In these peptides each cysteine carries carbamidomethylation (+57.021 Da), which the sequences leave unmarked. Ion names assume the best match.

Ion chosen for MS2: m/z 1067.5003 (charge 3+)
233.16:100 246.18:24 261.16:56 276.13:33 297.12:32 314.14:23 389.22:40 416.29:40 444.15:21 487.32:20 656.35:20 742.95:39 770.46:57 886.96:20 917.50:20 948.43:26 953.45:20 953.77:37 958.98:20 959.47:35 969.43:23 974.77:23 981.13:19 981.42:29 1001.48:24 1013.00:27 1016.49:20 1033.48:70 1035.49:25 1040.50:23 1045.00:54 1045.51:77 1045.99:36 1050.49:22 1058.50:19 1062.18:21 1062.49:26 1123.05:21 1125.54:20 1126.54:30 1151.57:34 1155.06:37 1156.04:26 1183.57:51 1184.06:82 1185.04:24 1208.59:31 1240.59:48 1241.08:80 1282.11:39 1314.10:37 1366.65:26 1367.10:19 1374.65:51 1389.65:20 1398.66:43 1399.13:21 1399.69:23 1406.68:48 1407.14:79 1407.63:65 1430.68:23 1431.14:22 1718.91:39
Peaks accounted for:
* 246.18 = y2 +VK
* 416.29 = y4 +GL
* 487.32 = y5 +A
* 770.46 = y7 +PW
* 917.50 = y8 +M[Oxidation]
* 656.35 = y11 2+ +HEK
* 958.98 = y16 2+
* 1016.49 = y17 2+ +D
* 1045.00 = y18 2+ +G
* 1126.54 = y19 2+ +Y
* 1155.06 = y20 2+ +G
* 1183.57 = y21 2+ +G
* 1240.59 = y22 2+ +N
* 1314.10 = y23 2+ +M[Oxidation]
* 261.16 = b2 +LF
* 389.22 = b3 +Q
* 1013.00 = y18-CH4SO 2+
* 1123.05 = y20-CH4SO 2+
* 1151.57 = y21-CH4SO 2+
* 1208.59 = y22-CH4SO 2+
* 1282.11 = y23-CH4SO 2+
* 233.16 = a2
* 314.14 = int QGQ
* 1045.51 = y18 2+ iso1
* 1184.06 = y21 2+ iso1
* 1241.08 = y22 2+ iso1
Hits:
* LFQGQM[Oxidation]NGGYGDEFELSHEKM[Oxidation]PWAGLVK | 99%
Modifications: oxidation on M6 and oxidation on M21
Monoisotopic mass: 3199.4743 Da
Explained intensity: 48%
Bonds covered: 16 of 27
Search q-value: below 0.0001
Protein: alkaline phosphatase (Esi_0002_0097, D7FQ12)
Neutral mass: 3199.479 Da

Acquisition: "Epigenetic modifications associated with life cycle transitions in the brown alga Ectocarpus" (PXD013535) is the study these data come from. Organism of origin: Ectocarpus siliculosus. The sample: strain: Ec32; material: histones from isolated nuclei; extract: acid-extracted histones, SDS-PAGE gel band, protease digest. The proteins underwent trypsin digestion. Acquisition: HCD on Q Exactive HF-X.